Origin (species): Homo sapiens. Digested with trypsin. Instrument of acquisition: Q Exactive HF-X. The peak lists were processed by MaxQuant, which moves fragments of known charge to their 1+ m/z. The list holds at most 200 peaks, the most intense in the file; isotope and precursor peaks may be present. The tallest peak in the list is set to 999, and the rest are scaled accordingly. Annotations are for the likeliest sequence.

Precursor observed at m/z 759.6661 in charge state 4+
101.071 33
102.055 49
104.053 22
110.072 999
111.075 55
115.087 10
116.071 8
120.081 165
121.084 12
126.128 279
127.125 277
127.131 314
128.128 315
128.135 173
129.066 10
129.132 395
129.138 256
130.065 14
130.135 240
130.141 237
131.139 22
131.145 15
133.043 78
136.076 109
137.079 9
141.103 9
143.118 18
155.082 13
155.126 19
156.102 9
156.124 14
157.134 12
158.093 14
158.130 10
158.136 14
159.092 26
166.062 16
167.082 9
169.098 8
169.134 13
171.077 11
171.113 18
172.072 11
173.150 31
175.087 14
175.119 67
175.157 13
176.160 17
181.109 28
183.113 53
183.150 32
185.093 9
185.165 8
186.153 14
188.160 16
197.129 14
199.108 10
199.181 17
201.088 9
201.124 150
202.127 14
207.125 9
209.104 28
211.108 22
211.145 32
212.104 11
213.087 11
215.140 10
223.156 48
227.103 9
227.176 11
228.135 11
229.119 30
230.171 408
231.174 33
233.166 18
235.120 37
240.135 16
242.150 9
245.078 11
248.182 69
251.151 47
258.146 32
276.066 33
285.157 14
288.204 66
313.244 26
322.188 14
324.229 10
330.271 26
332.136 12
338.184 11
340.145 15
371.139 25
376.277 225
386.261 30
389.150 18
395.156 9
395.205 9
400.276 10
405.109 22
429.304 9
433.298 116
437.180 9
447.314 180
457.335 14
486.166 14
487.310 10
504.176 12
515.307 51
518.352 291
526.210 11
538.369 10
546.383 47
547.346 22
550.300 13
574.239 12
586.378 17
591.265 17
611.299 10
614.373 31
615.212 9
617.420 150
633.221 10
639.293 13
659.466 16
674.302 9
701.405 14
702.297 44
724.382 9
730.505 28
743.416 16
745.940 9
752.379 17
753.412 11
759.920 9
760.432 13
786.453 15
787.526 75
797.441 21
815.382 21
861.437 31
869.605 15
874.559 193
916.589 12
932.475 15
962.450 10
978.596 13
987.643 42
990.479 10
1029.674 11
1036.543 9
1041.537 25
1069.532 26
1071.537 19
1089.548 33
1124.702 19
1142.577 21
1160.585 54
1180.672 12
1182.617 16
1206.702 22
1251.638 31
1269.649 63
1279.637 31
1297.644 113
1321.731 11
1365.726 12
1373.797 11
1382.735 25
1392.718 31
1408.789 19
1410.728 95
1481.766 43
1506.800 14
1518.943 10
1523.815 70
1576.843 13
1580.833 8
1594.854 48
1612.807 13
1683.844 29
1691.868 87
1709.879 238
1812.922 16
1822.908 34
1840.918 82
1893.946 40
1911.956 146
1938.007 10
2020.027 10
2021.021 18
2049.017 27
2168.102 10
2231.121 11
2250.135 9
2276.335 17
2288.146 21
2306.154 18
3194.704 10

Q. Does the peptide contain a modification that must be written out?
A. Yes, it is modified: carbamidomethylation on C3, a TMT 6/10/11-plex tag on K7 and a TMT 6/10/11-plex tag on K24.

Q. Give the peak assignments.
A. imm(H) 110.07; intact tag 230.17; reporter 129.13; reporter 128.13; reporter 127.13; y3 518.35; reporter 126.13; reporter 127.13; reporter 129.14; reporter 130.14; b13 1709.88; reporter 130.14; y1 376.28; y7 874.56; y2 447.31; reporter 128.14; a2 201.12; y4 617.42; b15 1911.96; b9 1297.64; b10 1410.73; b13-H2O 1691.87; b14 1840.92; imm(C(cam)) 133.04; y6 787.53; b11 1523.82; a9 1269.65; imm(H) iso1 111.08; b8 1160.59; a1 102.06; b12 1594.85; int. HL-CO 223.16; int. HL 251.15; y8 987.64; b15-H2O 1893.95; b14-H2O 1822.91; int. C[+57.0215]D 276.07; b7 1089.55; intact tag iso1 231.17; int. ISG 258.15; b9-H2O 1279.64; b10-H2O 1392.72; b2 229.12; int. AH 209.10; int. AH-CO 181.11; y5 730.51; b16 2049.02; b3-H2O 371.14; a10 1382.74; int. C[+57.0215]DE 405.11; b2-H2O 211.11; reporter 131.14; imm(M) 104.05; b19-H2O 2288.15; b8-H2O 1142.58; y9 1124.70; b7-H2O 1071.54; int. GL 171.11; a16 2021.02; b19 2306.15; b3 389.15; int. GL-CO 143.12; int. LL-CO 199.18; int. EVK[+229.1629] 586.38; int. ISG-H2O 240.14; a14 1812.92; int. MAH 340.15; reporter 131.15; a2 iso1 202.13; b4-H2O 486.17; int. VK[+229.1629] 457.34; b11-NH3 1506.80; int. AHL 322.19; int. DEVK[+229.1629] 701.41; b12-H2O 1576.84; b4 504.18; b18-H2O 2231.12; b11-H2O++ 753.41; int. DE 245.08; int. LL 227.18; int. HIS 338.18; b5 633.22; b5-H2O 615.21; y2-H2O 429.30; int. HISG 395.21; int. VAA 242.15

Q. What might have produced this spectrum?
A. EVC[+57.0215]DEVK[+229.1629]AHLLADMAHISGLVAAK[+229.1629]
P(correct): 99%
Alternatives: none

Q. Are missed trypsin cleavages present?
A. 1, namely after K7.

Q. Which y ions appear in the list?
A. y1, y2, y3, y4, y5, y6, y7, y8 and y9.

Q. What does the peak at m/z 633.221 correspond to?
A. At m/z 633.221 the ion is b5, which denotes the first 5 residues (EVCDE), charge 1+.

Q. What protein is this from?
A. Serine hydroxymethyltransferase, mitochondrial (SHMT2, P34897), residues 239 to 262.